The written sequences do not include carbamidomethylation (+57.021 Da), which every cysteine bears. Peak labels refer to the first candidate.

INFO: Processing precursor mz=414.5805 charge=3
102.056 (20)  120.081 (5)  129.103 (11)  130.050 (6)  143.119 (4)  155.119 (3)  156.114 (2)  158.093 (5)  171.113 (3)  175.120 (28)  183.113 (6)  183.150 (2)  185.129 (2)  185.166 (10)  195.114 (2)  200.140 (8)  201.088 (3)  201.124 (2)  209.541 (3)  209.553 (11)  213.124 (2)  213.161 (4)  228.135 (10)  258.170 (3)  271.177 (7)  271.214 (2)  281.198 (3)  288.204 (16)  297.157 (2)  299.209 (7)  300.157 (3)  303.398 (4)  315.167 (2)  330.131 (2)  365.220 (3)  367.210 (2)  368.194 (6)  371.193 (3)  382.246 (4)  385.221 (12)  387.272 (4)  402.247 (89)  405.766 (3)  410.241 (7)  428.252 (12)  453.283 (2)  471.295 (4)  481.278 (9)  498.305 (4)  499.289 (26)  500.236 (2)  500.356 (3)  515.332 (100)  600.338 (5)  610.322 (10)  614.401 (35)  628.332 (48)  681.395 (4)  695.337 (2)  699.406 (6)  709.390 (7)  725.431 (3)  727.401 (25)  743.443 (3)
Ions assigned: 102.056 imm. E, 143.119 internal GI-CO, 158.093 y1-NH3, 171.113 internal GI, 175.120 y1, 185.166 internal VI-CO, 200.140 internal IN-CO, 201.088 internal EA, 213.161 internal VI, 228.135 internal IN, 258.170 y4++, 271.177 y2-NH3, 271.214 a3, 281.198 b3-H2O, 288.204 y2, 299.209 b3, 300.157 internal GIE, 330.131 internal EAE, 371.193 internal GIEA, 385.221 y3-NH3, 402.247 y3, 410.241 b4-H2O, 428.252 b4, 471.295 a5, 481.278 b5-H2O, 498.305 y4-NH3, 499.289 b5, 515.332 y4, 600.338 a6, 610.322 b6-H2O, 614.401 y5, 628.332 b6, 699.406 a7, 709.390 b7-H2O, 725.431 y6-H2O, 727.401 b7, 743.443 y6
Peptide candidates:
1) KGIEAEVINLR - very strong
Molecular formula: C54H96N16O17
Error: +4.6 ppm
Intensity explained: 84%
Backbone bonds with an ion: 8 of 10
Protein: Pyruvate dehydrogenase E1 component subunit beta, mitochondrial (Pdhb, Q7K5K3)
Residues: 255-265
Protein's organism: Drosophila melanogaster
Precursor neutral mass: 1240.720 Da
Order not fixed by the main ion series: K1-I3

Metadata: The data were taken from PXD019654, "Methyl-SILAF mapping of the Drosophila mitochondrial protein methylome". The origin of the sample is Drosophila melanogaster. Cleavage enzyme: trypsin. The experiment used HCD for fragmentation.